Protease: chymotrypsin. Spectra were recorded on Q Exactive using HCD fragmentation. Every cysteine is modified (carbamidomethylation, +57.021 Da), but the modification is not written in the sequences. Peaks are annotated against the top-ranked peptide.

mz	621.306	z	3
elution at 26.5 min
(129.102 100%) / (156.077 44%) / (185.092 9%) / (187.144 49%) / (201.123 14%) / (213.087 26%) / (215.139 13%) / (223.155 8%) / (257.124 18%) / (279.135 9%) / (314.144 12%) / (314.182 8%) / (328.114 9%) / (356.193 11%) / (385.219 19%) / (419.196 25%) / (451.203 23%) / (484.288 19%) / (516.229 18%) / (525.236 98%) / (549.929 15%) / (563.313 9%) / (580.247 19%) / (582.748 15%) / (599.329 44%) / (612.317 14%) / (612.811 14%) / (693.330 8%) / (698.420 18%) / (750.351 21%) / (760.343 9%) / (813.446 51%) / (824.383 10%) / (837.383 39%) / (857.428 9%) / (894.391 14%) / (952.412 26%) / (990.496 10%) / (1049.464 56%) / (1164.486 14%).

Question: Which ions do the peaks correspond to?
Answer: 156.077 y1 +H, 314.144 y3 +SA, 451.203 y4 +H, 580.247 y5 +E, 693.330 y6 +L, 750.351 y7 +G, 837.383 y8 +S, 419.196 y8²⁺, 952.412 y9 +D, 1049.464 y10 +P, 525.236 y10²⁺, 1164.486 y11 +D, 582.748 y11²⁺, 760.343 y16²⁺, 824.383 y17²⁺ +K, 549.929 y17³⁺, 215.139 b2 +TL, 698.420 b8, 813.446 b9 +D, 516.229 y10-H2O²⁺, 187.144 a2, 185.092 DP-CO internal, 213.087 DP internal, 257.124 GGAA internal, 314.182 KGGA internal, 328.114 DPD internal

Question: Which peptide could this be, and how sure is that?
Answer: TLKGGAAVDPDSGLEHSAH
Estimated confidence: confident